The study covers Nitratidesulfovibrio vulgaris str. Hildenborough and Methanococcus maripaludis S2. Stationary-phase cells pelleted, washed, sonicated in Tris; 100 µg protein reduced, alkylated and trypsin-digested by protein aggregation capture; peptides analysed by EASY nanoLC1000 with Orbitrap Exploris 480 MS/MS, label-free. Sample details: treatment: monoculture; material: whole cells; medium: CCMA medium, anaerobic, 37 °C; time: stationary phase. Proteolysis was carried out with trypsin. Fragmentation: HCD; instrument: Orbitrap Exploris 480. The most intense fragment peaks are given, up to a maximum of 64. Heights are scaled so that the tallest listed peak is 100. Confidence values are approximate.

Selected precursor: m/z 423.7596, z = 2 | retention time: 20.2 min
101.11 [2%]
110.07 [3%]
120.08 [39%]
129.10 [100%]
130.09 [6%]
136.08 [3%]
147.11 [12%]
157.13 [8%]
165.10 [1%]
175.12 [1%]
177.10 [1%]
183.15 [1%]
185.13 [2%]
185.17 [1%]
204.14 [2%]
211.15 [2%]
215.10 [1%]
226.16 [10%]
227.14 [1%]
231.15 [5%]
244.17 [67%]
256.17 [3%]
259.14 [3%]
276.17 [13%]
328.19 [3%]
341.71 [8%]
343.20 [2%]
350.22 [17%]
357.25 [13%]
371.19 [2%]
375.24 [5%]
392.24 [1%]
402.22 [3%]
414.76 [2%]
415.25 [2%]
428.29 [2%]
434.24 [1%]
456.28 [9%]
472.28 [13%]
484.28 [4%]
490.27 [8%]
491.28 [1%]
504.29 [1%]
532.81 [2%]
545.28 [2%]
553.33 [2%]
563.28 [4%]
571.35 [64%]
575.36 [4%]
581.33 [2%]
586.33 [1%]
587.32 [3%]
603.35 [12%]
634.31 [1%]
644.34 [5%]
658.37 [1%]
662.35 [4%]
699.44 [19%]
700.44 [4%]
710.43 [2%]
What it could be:
1. FKVDIPK, likely, 65%
2. FKVDLPK, long shot, 30%
Leucine and isoleucine cannot be told apart here.
Peaks accounted for, assuming the first:
129.10: y1-H2O
244.17: y2
571.35: y5
120.08: immonium F
699.44: y6
350.22: y6²⁺
276.17: b2
357.25: y3
472.28: y4
603.35: b5
147.11: y1
226.16: y2-H2O
456.28: internal KVDI
341.71: y6-NH3²⁺
490.27: b4
130.09: y1-NH3
375.24: b3
575.36: a5
259.14: b2-NH3
328.19: internal VDI
211.15: internal IP
553.33: y5-H2O
414.76: precursor-H2O²⁺
415.25: precursor-NH3²⁺
101.11: immonium K
343.20: internal KVD
183.15: internal IP-CO
215.10: internal VD
586.33: b5-NH3
227.14: y2-NH3